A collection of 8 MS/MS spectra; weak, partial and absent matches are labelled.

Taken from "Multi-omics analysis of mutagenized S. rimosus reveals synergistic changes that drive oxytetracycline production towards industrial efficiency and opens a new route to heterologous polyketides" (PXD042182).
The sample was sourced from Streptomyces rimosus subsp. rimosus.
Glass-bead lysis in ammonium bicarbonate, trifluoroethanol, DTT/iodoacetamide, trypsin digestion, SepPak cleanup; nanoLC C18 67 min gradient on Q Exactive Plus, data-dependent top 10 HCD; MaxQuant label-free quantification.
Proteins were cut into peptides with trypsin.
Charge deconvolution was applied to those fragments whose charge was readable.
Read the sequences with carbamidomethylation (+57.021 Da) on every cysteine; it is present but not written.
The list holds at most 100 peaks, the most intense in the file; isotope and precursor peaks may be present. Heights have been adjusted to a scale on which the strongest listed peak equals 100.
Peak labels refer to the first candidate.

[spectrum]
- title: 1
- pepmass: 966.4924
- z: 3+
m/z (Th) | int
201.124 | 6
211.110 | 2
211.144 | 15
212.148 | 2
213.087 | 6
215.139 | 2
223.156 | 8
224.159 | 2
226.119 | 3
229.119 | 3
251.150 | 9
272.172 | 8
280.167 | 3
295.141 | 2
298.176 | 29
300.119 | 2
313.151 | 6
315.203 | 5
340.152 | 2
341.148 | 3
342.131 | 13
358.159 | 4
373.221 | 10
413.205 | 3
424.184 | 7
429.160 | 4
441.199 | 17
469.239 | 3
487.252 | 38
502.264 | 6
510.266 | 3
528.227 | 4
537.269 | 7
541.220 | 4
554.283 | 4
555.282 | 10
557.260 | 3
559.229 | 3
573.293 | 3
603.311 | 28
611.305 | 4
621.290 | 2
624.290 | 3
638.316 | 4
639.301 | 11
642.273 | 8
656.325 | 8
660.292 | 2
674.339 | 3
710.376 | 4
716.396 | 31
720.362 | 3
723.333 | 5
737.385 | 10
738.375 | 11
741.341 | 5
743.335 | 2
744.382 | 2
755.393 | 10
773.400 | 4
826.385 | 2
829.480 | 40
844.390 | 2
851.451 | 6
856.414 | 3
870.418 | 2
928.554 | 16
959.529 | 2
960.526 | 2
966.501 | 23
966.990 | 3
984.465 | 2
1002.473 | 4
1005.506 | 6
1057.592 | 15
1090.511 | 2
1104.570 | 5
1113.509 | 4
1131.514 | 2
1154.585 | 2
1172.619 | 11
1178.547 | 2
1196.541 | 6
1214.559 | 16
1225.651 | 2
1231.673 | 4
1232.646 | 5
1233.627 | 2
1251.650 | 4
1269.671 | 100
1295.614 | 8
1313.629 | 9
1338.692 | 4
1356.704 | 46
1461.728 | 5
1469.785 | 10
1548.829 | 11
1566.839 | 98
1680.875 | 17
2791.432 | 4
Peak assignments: 272.172 = y2; 373.221 = y3; 502.264 = y4; 603.311 = y5; 716.396 = y6; 829.480 = y7; 928.554 = y8; 1057.592 = y9; 1172.619 = y10; 1269.671 = y11; 1356.704 = y12; 1469.785 = y13; 1566.839 = y14; 573.293 = b6; 674.339 = b7; 773.400 = b8; 1002.473 = b10; 1131.514 = b11; 1251.650 = y11-H2O; 1338.692 = y12-H2O; 1548.829 = y14-H2O; 1154.585 = y21-NH3 2+; 341.148 = b4-H2O; 555.282 = b6-H2O; 656.325 = b7-H2O; 755.393 = b8-H2O; 870.418 = b9-NH3; 984.465 = b10-H2O; 1113.509 = b11-H2O; 1214.559 = b12-H2O; 1313.629 = b13-H2O; 966.501 = p 3+; 201.124 = internal TV; 211.110 = internal EV-H2O; 211.144 = internal PL; 213.087 = internal PD; 215.139 = internal TI; 229.119 = internal EV; 280.167 = internal TVP-H2O; 298.176 = internal TVP; 300.119 = internal SPD; 342.131 = internal PDE; 413.205 = internal LSPD; 429.160 = internal SPDE; 441.199 = internal PDEV; 554.283 = internal PDEVI; 639.301 = internal PLSPDE; 212.148 = internal PL isotope
First choice: EGTATITVNDETVPLSPDEVIITETPR
Reliability: very strong

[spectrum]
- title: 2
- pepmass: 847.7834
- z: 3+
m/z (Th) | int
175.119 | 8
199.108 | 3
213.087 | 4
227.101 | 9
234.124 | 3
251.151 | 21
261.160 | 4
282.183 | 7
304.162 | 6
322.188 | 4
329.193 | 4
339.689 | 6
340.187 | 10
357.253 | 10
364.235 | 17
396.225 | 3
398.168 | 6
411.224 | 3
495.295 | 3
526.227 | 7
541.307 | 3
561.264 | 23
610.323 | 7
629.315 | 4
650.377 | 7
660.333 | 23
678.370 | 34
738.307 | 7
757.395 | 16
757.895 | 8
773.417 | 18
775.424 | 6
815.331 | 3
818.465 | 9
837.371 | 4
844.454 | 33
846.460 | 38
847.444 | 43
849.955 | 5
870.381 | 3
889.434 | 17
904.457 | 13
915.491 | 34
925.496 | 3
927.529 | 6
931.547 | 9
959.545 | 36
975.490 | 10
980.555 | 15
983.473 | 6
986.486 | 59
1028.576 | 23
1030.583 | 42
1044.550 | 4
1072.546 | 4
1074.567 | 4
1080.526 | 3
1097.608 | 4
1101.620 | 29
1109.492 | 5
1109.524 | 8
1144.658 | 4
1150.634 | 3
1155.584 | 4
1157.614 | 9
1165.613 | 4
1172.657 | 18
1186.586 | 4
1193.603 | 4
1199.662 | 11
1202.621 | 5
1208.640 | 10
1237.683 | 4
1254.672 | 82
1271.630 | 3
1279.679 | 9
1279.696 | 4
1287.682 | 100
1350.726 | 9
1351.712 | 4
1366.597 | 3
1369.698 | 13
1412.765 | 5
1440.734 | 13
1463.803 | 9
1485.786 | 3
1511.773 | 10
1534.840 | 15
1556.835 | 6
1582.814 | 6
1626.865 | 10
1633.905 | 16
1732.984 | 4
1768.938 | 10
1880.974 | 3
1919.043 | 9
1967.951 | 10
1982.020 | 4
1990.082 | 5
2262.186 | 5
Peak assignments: 175.119 = y1; 304.162 = y2; 561.264 = y5; 660.333 = y6; 773.417 = y7; 844.454 = y8; 915.491 = y9; 1028.576 = y10; 1157.614 = y11; 1254.672 = y12; 1369.698 = y13; 1440.734 = y14; 1511.773 = y15; 1582.814 = y16; 1044.550 = y21 2+; 541.307 = b5; 678.370 = b6; 339.689 = b6 2+; 775.424 = b7; 959.545 = b9; 1030.583 = b10; 1101.620 = b11; 1172.657 = b12; 1287.682 = b13; 757.395 = b15 2+; 1626.865 = b16; 1768.938 = b18; 650.377 = a6; 931.547 = a9; 1144.658 = a12; 199.108 = internal PE-CO; 213.087 = internal DP; 227.101 = internal PE; 282.183 = internal PAL; 340.187 = internal PEL; 411.224 = internal PELA; 495.295 = internal PALAAA; 757.895 = b15 2+ isotope
First choice: SRPLSHPALAAADPELAALVGAEER
Reliability: very strong

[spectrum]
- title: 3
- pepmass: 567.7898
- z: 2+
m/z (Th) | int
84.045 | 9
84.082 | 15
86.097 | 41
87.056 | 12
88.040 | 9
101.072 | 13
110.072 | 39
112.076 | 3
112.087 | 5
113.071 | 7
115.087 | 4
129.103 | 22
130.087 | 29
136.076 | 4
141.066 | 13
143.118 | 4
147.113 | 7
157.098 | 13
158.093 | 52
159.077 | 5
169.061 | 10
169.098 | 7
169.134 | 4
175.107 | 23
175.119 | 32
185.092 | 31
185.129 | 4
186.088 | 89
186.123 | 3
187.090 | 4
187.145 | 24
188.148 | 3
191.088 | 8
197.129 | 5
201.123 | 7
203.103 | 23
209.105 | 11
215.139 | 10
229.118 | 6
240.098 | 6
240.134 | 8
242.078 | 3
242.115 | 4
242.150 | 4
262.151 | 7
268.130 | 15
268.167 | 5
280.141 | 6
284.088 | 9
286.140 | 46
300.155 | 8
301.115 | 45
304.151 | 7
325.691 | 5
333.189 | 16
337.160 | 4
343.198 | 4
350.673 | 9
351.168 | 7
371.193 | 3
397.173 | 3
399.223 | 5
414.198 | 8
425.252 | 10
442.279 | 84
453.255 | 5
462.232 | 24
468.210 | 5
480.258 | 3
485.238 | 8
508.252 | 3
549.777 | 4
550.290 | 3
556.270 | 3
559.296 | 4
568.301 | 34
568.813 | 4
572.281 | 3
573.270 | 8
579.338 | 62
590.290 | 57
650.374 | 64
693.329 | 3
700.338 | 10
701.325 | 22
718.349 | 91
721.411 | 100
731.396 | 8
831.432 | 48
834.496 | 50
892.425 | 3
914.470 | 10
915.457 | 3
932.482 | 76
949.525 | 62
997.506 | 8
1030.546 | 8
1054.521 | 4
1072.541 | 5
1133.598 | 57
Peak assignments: 175.119 = y1; 262.151 = y2; 333.189 = y3; 462.232 = y4; 590.290 = y5; 718.349 = y6; 831.432 = y7; 932.482 = y8; 203.103 = b2; 304.151 = b3; 158.093 = y1-NH3; 572.281 = y5-H2O; 573.270 = y5-NH3; 700.338 = y6-H2O; 701.325 = y6-NH3; 350.673 = y6-H2O 2+; 351.168 = y6-NH3 2+; 914.470 = y8-H2O; 915.457 = y8-NH3; 185.092 = b2-H2O; 286.140 = b3-H2O; 399.223 = b4-H2O; 175.107 = a2; 343.198 = internal TLQ; 84.045 = Imm-E-H2O; 86.097 = Imm-L/I; 101.072 = Imm-Q; 112.087 = Imm-R-NH3
First choice: TTTLQQEASR
Reliability: very strong

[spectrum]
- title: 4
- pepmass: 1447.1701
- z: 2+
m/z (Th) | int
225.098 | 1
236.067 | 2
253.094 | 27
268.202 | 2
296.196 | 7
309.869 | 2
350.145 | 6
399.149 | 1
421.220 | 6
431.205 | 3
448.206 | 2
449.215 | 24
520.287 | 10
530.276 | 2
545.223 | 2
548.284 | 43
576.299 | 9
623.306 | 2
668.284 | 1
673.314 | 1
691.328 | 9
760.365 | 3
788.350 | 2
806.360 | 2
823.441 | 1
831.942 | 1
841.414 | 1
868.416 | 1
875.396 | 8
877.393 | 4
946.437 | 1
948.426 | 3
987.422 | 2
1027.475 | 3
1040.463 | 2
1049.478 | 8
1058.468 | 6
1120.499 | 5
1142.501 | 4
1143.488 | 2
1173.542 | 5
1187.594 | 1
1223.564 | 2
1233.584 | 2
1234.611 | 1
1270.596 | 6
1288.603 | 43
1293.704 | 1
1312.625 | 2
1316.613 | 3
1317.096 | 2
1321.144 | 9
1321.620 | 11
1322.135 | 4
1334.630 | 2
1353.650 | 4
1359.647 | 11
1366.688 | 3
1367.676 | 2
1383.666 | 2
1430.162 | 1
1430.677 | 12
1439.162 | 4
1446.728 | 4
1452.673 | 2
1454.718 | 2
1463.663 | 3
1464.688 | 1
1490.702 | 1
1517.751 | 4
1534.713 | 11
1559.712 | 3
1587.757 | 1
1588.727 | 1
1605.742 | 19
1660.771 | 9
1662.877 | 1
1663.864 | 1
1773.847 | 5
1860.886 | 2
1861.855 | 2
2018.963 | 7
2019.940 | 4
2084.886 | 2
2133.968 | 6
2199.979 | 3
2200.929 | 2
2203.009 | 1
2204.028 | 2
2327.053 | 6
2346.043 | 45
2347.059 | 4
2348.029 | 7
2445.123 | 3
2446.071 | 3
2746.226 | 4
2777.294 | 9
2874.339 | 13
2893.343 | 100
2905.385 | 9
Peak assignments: 448.206 = y4; 576.299 = y5; 691.328 = y6; 806.360 = y7; 877.393 = y8; 948.426 = y9; 1049.478 = y10; 1288.603 = y13; 1359.647 = y14; 1430.677 = y15; 1559.712 = y16; 1660.771 = y17; 1860.886 = y19; 2018.963 = y21; 2133.968 = y22; 2346.043 = y24; 1173.542 = y24 2+; 2445.123 = y25; 1321.144 = y27 2+; 253.094 = b2; 350.145 = b3; 449.215 = b4; 548.284 = b5; 760.365 = b7; 875.396 = b8; 946.437 = b9; 1120.499 = b11; 1233.584 = b12; 1334.630 = b13; 1463.663 = b14; 1534.713 = b15; 1605.742 = b16; 1773.847 = b18; 2203.009 = b23; 1223.564 = b25 2+; 1316.613 = b27 2+; 673.314 = y6-H2O; 788.350 = y7-H2O; 1270.596 = y13-H2O; 1058.468 = y22-H2O 2+; 1312.625 = y27-NH3 2+; 431.205 = b4-H2O; 530.276 = b5-H2O; 1587.757 = b16-H2O; 225.098 = a2; 421.220 = a4; 520.287 = a5; 2893.343 = p; 296.196 = internal PVV; 399.149 = internal PDDA; 623.306 = internal PVVPDD; 2204.028 = b23 isotope; 2347.059 = y24 isotope
First choice: DHPVVPDDASSLTEAAPAATAADDKADDK
Reliability: very strong

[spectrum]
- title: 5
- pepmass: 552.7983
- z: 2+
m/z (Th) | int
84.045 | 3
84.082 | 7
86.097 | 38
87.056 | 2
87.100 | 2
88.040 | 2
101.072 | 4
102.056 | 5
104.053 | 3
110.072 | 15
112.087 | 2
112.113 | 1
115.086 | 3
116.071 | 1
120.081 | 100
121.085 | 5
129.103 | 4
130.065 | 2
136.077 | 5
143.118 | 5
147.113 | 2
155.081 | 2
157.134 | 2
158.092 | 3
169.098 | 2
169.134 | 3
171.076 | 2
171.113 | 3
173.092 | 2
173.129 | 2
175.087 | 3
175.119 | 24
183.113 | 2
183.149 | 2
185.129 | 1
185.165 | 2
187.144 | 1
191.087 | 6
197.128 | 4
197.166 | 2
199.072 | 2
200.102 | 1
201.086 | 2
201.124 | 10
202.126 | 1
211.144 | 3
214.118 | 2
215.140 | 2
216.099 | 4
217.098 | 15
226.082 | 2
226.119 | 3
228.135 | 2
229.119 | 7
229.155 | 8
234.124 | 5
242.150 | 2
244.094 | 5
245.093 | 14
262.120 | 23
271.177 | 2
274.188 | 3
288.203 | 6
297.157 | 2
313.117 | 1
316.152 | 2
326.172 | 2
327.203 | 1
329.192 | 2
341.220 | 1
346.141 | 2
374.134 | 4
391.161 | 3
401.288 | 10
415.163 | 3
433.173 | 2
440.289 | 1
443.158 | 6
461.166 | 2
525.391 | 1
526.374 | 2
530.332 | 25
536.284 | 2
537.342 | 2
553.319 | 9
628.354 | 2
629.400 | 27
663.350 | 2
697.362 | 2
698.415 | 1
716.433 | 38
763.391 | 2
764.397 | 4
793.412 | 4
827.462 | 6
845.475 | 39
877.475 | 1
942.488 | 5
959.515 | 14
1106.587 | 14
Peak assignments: 175.119 = y1; 763.391 = y7; 229.119 = b2; 158.092 = y1-NH3; 88.040 = a1; 201.124 = a2; 86.097 = Imm-L/I; 112.087 = Imm-R-NH3; 87.100 = Imm-L/I isotope; 202.126 = a2 isotope
First choice: DLLTDATVTR
Reliability: weak

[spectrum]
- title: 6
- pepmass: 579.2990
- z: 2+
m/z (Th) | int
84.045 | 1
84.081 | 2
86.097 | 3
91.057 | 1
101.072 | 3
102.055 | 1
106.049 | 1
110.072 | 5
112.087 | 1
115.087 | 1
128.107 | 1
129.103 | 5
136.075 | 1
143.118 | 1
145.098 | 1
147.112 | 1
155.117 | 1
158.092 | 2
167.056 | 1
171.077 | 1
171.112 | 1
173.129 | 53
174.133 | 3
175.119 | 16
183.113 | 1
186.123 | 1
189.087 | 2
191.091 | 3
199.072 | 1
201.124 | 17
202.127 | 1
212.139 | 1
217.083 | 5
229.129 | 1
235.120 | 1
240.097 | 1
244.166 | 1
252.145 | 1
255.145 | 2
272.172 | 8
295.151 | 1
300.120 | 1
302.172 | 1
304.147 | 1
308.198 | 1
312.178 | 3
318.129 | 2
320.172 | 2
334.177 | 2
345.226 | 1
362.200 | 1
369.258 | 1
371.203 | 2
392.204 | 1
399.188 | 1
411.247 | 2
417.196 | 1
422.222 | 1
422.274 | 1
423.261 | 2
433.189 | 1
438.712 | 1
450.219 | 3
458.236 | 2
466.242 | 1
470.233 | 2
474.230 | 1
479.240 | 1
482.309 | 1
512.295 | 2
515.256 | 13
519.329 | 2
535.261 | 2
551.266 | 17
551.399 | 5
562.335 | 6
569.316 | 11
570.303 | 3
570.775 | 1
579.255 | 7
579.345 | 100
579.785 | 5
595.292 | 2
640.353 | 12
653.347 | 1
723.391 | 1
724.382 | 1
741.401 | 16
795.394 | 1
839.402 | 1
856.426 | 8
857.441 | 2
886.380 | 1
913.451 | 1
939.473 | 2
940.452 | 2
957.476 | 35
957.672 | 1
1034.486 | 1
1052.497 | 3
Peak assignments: 175.119 = y1; 312.178 = y2; 411.247 = y3; 512.295 = y4; 569.316 = y5; 640.353 = y6; 741.401 = y7; 371.203 = y7 2+; 856.426 = y8; 957.476 = y9; 479.240 = y9 2+; 201.124 = b2; 302.172 = b3; 417.196 = b4; 158.092 = y1-NH3; 295.151 = y2-NH3; 723.391 = y7-H2O; 362.200 = y7-H2O 2+; 839.402 = y8-NH3; 939.473 = y9-H2O; 940.452 = y9-NH3; 470.233 = y9-H2O 2+; 183.113 = b2-H2O; 399.188 = b4-H2O; 173.129 = a2; 189.087 = internal TD-CO; 199.072 = internal TD-H2O; 217.083 = internal TD; 300.120 = internal TDT-H2O; 318.129 = internal TDT; 110.072 = Imm-H; 112.087 = Imm-R-NH3; 174.133 = a2 isotope; 202.127 = b2 isotope
First choice: TVTDTAGTVHR
Reliability: very strong

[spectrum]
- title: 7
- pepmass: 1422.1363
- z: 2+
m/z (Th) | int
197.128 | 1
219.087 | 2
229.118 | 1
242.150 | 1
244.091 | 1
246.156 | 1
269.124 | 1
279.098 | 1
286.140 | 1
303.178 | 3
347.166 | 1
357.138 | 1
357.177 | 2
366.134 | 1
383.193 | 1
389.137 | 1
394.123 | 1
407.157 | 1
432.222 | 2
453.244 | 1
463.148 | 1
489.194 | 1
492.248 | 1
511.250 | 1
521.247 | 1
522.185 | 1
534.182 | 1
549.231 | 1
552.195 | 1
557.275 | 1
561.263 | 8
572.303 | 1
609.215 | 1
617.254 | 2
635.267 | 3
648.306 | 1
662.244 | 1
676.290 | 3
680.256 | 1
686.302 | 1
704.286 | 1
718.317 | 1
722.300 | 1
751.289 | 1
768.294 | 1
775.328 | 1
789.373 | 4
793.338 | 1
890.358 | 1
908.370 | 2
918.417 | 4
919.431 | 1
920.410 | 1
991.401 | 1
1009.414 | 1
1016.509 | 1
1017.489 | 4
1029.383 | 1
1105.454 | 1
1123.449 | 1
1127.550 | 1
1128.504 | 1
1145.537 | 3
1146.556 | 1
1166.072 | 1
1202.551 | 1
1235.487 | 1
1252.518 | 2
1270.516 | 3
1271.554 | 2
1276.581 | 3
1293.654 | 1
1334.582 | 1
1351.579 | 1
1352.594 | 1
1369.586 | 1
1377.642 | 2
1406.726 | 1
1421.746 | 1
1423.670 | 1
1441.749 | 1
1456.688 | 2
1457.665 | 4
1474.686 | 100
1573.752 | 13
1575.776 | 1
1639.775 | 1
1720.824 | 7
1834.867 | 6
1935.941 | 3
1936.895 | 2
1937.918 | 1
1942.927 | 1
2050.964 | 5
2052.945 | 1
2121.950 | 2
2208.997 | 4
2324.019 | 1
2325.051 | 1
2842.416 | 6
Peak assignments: 246.156 = y2; 303.178 = y3; 432.222 = y4; 561.263 = y5; 676.290 = y6; 789.373 = y7; 918.417 = y8; 1017.489 = y9; 1145.537 = y10; 1276.581 = y11; 1377.642 = y12; 1474.686 = y13; 1573.752 = y14; 1720.824 = y15; 1834.867 = y16; 2050.964 = y18; 2121.950 = y19; 2208.997 = y20; 2324.019 = y21; 242.150 = b3; 357.177 = b4; 635.267 = b6; 722.300 = b7; 793.338 = b8; 908.370 = b9; 1009.414 = b10; 1123.449 = b11; 1270.516 = b12; 1369.586 = b13; 1128.504 = y10-NH3; 1456.688 = y13-H2O; 1457.665 = y13-NH3; 617.254 = b6-H2O; 704.286 = b7-H2O; 775.328 = b8-H2O; 890.358 = b9-H2O; 991.401 = b10-H2O; 1105.454 = b11-H2O; 1252.518 = b12-H2O; 1351.579 = b13-H2O; 197.128 = internal VP; 229.118 = internal ID; 279.098 = internal DY; 286.140 = internal GID; 394.123 = internal DYD; 557.275 = internal PTMQV; 1352.594 = b13-H2O isotope
First choice: AGIDYDSADTNFVPTMQVELDEEGAR
Reliability: very strong

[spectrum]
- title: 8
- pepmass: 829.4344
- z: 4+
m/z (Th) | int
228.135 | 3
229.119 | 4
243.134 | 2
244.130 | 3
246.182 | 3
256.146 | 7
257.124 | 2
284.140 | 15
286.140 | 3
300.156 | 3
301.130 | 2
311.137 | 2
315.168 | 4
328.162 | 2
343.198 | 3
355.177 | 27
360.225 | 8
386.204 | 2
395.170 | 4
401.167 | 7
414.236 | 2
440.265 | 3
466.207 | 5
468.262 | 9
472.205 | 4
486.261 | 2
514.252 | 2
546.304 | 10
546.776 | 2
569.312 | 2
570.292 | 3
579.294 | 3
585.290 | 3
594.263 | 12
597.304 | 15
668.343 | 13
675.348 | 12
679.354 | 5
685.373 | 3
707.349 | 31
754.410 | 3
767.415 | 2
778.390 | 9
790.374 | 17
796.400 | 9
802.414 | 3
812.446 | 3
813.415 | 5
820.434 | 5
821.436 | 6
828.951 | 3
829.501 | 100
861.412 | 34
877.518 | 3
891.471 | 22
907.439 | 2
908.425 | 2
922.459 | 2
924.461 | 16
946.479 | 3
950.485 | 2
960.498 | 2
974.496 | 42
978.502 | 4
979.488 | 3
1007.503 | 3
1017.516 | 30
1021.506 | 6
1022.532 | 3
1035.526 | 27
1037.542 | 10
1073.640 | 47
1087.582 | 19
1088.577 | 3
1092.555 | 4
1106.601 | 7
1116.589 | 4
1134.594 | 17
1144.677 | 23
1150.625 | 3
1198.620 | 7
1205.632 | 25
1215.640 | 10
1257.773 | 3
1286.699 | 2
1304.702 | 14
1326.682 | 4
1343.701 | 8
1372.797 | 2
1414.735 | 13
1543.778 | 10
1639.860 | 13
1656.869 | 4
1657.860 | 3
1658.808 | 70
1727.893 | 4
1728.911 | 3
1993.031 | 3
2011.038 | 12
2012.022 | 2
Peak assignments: 246.182 = y2; 360.225 = y3; 546.304 = y4; 675.348 = y5; 790.374 = y6; 861.412 = y7; 974.496 = y8; 1087.582 = y9; 1215.640 = y10; 1343.701 = y11; 1414.735 = y12; 1543.778 = y13; 1656.869 = y14; 1727.893 = y15; 2011.038 = y17; 395.170 = b4; 466.207 = b5; 594.263 = b6; 707.349 = b7; 820.434 = b8; 891.471 = b9; 978.502 = b10; 1035.526 = b11; 1134.594 = b12; 1205.632 = b13; 1304.702 = b14; 343.198 = y3-NH3; 1198.620 = y10-NH3; 1326.682 = y11-NH3; 1993.031 = y17-H2O; 960.498 = b10-H2O; 1017.516 = b11-H2O; 1116.589 = b12-H2O; 1286.699 = b14-H2O; 679.354 = a7; 1106.601 = a12; 1657.860 = p 2+; 228.135 = internal GVA; 243.134 = internal LE; 244.130 = internal SGV; 256.146 = internal PW-CO; 257.124 = internal QQ; 284.140 = internal PW; 300.156 = internal LAD; 301.130 = internal WN; 315.168 = internal ASGV; 328.162 = internal AQQ; 355.177 = internal PWA; 468.262 = internal PWAL; 597.304 = internal PWALE; 668.343 = internal PWALEA; 1088.577 = y9 isotope
First choice: GEHAAQILASGVAVPWALEAQQILADEWNVK
Reliability: very strong